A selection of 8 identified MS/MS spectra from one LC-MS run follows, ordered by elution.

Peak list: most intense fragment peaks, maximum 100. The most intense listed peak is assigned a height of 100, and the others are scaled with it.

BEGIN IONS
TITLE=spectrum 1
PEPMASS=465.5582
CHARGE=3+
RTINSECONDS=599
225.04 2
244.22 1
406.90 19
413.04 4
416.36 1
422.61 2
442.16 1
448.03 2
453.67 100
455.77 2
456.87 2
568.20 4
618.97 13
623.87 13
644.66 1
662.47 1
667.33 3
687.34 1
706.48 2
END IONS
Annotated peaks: {"y10^2": 568.20, "y11^2": 618.97, "y11^3": 413.04, "y7-H2O^2 or y11-H2O^3": 406.90}
Peptide: ASTGM(ox)TPSDKIDR, strong
Order not fixed by the main ion series: A1-S2, G4-R13

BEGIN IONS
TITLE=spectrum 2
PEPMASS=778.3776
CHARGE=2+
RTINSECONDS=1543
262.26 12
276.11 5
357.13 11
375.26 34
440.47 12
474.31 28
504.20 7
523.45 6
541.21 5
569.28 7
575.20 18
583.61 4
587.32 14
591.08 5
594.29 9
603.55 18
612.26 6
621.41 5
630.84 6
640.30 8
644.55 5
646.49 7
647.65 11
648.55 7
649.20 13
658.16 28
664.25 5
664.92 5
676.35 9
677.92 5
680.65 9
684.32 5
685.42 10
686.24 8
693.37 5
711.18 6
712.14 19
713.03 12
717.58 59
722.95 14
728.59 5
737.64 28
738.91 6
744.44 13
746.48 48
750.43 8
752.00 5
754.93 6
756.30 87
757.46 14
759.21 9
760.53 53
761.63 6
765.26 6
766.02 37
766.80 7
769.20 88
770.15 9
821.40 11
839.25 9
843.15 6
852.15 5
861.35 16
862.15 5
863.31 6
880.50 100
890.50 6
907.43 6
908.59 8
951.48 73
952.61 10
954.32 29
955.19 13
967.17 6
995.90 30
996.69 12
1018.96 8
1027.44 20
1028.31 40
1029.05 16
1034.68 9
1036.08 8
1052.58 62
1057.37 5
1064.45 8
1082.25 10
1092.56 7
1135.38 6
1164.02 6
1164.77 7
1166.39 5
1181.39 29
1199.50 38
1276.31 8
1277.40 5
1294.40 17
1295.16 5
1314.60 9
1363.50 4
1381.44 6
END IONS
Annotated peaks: {"y2": 262.26, "y3": 375.26, "y4": 474.31, "y5": 603.55, "y6": 717.58, "y7": 880.50, "y8": 951.48, "y9": 1052.58, "y10": 1199.50, "y11": 1314.60, "y12^2": 693.37, "b4": 357.13, "b5": 504.20, "b7": 676.35, "b8": 839.25, "b11": 1181.39, "b13": 1381.44, "b6-H2O": 587.32, "b8-H2O": 821.40, "b10-H2O": 1064.45, "b13-H2O": 1363.50, "b7-H2O or y11^2": 658.16, "precursor-H2O^2": 769.20, "y8 13C": 952.61}
Peptide: LGADM(ox)TAYNEVLSR, very strong
Source protein: Ig domain-containing protein (FXB42_07885, A0A5D0WN88)
Order not fixed by the main ion series: L1-G2

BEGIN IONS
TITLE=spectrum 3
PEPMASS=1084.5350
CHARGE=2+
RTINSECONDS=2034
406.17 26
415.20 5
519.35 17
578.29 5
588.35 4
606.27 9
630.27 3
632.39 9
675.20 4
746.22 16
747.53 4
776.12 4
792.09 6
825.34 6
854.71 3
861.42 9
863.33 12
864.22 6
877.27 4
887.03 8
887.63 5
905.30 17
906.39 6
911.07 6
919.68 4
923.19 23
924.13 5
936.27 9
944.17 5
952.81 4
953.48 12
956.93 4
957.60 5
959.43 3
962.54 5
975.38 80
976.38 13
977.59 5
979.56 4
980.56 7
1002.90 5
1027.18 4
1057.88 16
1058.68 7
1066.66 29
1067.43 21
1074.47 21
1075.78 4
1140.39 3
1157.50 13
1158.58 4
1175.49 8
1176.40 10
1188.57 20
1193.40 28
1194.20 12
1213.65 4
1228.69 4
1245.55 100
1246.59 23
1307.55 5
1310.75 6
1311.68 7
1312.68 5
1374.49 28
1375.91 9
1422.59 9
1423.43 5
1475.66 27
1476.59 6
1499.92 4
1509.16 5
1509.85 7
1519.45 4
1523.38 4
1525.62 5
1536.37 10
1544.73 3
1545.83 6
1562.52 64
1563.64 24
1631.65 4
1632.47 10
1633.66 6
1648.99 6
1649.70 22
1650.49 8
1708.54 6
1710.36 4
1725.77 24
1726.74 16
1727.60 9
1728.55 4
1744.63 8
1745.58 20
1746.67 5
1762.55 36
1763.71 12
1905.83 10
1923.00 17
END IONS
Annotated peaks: {"y3": 406.17, "y4": 519.35, "y5": 632.39, "y6": 746.22, "y7": 861.42, "y8": 975.38, "y9": 1074.47, "y10": 1188.57, "y11": 1245.55, "y12": 1374.49, "y13": 1475.66, "y14": 1562.52, "y15": 1725.77, "y15^2": 863.33, "b5": 606.27, "b8": 923.19, "b9": 980.56, "b11": 1193.40, "b12": 1307.55, "b13": 1422.59, "b14": 1536.37, "b15": 1649.70, "b16": 1762.55, "b17": 1923.00, "y14-H2O": 1544.73, "b5-H2O": 588.35, "b6-H2O": 675.20, "b8-H2O": 905.30, "b11-H2O": 1175.49, "b11-NH3": 1176.40, "b14-NH3": 1519.45, "b15-H2O": 1631.65, "b16-H2O": 1744.63, "b17-NH3": 1905.83, "a4": 415.20, "a5": 578.29, "b8-H2O 13C": 906.39, "b8 13C": 924.13, "y8 13C": 976.38, "b11 13C": 1194.20, "y11 13C": 1246.59, "b13 13C": 1423.43, "y13 13C": 1476.59, "y14 13C": 1563.64, "y15 13C": 1726.74, "b16 13C": 1763.71}
Peptide: ITDIYSTEGNVNDNLLC(cam)VK, very strong
Source protein: Formate dehydrogenase subunit alpha (fdhF, A0A1F2PKE7)
Order not fixed by the main ion series: I1-I4, V18-K19

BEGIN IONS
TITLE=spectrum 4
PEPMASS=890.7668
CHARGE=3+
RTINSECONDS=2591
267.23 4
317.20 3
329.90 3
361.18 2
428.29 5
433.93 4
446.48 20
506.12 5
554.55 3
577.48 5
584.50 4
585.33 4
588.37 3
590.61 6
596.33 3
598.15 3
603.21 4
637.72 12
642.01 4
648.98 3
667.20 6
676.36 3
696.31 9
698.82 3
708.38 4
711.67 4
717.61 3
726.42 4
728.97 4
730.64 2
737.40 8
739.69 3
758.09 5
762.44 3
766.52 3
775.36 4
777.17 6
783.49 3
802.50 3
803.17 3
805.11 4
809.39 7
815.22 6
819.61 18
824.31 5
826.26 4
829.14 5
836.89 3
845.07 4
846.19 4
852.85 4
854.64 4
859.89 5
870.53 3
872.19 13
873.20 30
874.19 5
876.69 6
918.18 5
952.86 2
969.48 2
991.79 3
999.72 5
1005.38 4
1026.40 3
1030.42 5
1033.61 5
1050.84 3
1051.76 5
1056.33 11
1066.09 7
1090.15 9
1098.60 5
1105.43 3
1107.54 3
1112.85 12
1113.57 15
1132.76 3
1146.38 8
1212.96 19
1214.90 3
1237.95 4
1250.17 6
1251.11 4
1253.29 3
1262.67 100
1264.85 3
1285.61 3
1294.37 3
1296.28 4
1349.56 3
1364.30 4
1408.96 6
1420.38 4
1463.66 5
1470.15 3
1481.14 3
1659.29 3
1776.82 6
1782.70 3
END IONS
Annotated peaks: {"y3": 317.20, "y4": 446.48, "y16^2": 819.61, "y21^2": 1090.15, "b9": 1033.61, "b13": 1349.56, "b20^2": 1056.33, "b21^2": 1112.85, "b23^2": 1212.96, "y7-H2O": 783.49, "y8-H2O": 854.64, "b3-H2O": 361.18, "b15-H2O^2": 737.40, "y13-H2O^2 or y13-NH3^2": 696.31, "b12 or b24^2": 1262.67}
Peptide: TNYLQQGLDAGTSAAM(ox)C(cam)AEIIEAVK, very strong
Source protein: CO-methylating acetyl-CoA synthase (cdhC, A0A5D0WUM4)
Order not fixed by the main ion series: T1-L4, Q5-D9, A10-S13, A14-I20, V24-K25

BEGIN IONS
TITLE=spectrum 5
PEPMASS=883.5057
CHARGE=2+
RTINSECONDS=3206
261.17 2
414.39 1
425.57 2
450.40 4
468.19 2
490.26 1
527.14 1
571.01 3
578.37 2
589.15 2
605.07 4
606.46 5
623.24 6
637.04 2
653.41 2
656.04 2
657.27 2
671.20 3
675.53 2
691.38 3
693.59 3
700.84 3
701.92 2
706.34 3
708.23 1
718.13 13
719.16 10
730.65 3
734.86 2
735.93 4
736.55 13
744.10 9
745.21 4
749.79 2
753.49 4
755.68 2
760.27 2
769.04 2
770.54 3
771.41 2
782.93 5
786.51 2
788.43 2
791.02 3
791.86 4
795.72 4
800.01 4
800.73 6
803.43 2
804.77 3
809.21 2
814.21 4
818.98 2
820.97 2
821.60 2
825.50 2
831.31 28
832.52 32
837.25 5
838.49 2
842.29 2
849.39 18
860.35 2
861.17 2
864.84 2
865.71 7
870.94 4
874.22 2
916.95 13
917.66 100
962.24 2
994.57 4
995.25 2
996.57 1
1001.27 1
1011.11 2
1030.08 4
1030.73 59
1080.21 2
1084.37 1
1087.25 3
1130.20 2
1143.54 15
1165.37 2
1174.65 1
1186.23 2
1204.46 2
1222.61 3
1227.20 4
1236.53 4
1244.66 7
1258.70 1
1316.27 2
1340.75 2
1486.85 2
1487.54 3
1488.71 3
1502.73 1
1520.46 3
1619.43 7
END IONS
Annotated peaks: {"y8": 917.66, "y9": 1030.73, "y10": 1143.54, "y11": 1244.66, "y13^2": 753.49, "b5": 623.24, "b6": 736.55, "b7": 849.39, "y12-H2O": 1340.75, "y13-NH3": 1488.71, "b6-H2O": 718.13, "b7-H2O": 831.31, "b7-NH3": 832.52}
Peptide: FIFNTIIPQELGFVK, strong
Source protein: DNA-directed RNA polymerase subunit beta' (rpoC, A0A5D0WIR9)
Order not fixed by the main ion series: F1-I2, F3-N4, P8-K15

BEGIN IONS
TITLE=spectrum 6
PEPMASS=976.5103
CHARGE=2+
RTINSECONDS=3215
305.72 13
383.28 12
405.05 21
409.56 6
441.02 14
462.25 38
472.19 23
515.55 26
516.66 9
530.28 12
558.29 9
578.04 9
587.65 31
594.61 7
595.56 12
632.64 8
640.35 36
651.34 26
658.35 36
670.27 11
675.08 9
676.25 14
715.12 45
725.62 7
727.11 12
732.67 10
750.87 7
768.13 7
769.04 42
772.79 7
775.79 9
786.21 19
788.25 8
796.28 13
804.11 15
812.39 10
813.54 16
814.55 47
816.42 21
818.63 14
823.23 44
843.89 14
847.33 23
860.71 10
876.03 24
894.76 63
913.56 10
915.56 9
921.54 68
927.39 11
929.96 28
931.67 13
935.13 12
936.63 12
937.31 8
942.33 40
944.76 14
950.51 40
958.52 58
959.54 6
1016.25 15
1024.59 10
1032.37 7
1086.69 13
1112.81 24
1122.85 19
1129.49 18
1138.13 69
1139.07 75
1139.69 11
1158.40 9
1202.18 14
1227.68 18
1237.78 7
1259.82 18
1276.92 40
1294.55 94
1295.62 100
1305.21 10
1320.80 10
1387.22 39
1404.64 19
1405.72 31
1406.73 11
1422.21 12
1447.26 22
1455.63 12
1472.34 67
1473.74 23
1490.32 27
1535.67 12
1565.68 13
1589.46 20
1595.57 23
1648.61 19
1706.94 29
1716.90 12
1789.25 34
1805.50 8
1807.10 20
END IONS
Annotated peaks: {"y4": 462.25, "y6": 676.25, "y7": 823.23, "y8": 936.63, "y11": 1237.78, "y12": 1294.55, "y14": 1535.67, "b5": 530.28, "b6": 658.35, "b7": 715.12, "b8": 814.55, "b11": 1129.49, "b16": 1706.94, "y13-H2O": 1404.64, "b6-H2O": 640.35, "b8-H2O": 796.28, "b14-NH3": 1473.74}
Peptide: MATILQGVDSIFDVDTVK, very strong
Source protein: Alanine--tRNA ligase (alaS_1, A0A136WHM0)
Order not fixed by the main ion series: M1-I4, D9-S10, D13-V14, D15-T16, V17-K18

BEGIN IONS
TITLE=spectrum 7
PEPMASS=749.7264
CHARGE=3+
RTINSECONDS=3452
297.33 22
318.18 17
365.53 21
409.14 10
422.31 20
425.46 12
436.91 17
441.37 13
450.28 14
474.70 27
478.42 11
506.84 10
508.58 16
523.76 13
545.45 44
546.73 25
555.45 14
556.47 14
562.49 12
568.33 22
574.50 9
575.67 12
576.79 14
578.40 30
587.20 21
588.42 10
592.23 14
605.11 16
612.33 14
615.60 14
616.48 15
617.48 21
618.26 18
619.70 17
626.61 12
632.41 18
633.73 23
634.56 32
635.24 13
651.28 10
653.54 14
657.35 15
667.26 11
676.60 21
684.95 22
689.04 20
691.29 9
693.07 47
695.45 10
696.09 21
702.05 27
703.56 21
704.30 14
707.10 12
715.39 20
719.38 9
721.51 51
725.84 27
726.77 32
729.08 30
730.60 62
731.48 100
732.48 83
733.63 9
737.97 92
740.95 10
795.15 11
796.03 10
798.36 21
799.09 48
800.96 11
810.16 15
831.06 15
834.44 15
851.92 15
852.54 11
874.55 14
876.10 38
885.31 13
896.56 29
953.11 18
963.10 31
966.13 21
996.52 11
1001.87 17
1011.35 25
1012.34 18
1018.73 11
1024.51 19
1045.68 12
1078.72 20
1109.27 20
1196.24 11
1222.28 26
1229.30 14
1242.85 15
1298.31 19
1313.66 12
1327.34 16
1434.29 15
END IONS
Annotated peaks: {"y5": 545.45, "y6": 632.41, "y8": 896.56, "y11^2": 626.61, "y12^2": 691.29, "b7": 657.35, "b10": 996.52, "b11^2": 555.45, "b13^2": 676.60, "b14^2": 726.77}
Peptide: SLGNGIDPLELIETYSADALR, strong
Source protein: Valine--tRNA ligase (valS, A0ABY6HJ59)
Order not fixed by the main ion series: S1-D7, P8-L9, I12-E13, A17-R21

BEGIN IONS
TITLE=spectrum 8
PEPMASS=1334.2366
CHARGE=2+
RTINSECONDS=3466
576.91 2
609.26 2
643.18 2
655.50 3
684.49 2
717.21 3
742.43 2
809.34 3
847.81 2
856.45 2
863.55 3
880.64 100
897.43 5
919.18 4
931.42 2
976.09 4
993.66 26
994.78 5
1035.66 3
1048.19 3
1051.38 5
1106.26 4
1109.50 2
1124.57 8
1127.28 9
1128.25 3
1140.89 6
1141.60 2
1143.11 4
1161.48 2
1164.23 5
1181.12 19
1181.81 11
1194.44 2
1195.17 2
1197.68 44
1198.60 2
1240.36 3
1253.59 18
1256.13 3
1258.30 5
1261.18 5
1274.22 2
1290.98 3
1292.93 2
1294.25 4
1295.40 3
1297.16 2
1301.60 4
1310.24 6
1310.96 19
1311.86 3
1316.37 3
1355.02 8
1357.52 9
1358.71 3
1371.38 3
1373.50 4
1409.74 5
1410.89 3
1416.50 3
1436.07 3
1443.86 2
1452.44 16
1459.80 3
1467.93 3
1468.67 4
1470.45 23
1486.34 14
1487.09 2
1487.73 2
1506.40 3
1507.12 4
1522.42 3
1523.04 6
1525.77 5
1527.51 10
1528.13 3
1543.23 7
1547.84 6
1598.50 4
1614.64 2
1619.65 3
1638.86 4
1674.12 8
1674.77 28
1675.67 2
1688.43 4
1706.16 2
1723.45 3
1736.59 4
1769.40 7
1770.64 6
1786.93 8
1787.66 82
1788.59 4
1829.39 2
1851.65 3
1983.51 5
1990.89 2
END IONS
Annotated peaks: {"y6": 684.49, "y8": 880.64, "y9": 993.66, "y11": 1197.68, "y12": 1310.96, "y13": 1409.74, "b9": 931.42, "b13": 1357.52, "b15": 1527.51, "b16": 1674.77, "b17": 1787.66, "y8-NH3": 863.55, "b11-H2O": 1127.28, "y9 13C": 994.78, "b11-H2O 13C": 1128.25, "y11 13C": 1198.60, "y12 13C": 1311.86, "b13 13C": 1358.71, "y13 13C": 1410.89, "b16 13C": 1675.67, "b17 13C": 1788.59}
Peptide: DMNAIVTADTILVLGM(ox)LPVNNPIVK, strong
Order not fixed by the main ion series: D1-D9, T10-L12, P18-V19, N20-K25

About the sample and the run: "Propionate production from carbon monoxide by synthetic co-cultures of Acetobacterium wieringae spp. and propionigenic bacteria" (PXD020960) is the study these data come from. The study's record names Acetobacterium wieringae and Anaerotignum neopropionicum DSM 3847. The study asks how a synthetic co-culture of the carboxydotrophic acetogen Acetobacterium wieringae strain JM and the propionigenic Anaerotignum neopropionicum converts carbon monoxide into propionate. Co-cultures grown on CO with acetate were sampled for proteomics at the acetogenic phase (day 4) and at later propionigenic phases (days 11 and 15); gel lanes were cut into slices and measured separately. Digestion protease: trypsin. Spectra from LTQ Orbitrap, fragmentation method CID. Expect fragment mass errors of up to 0.5 m/z.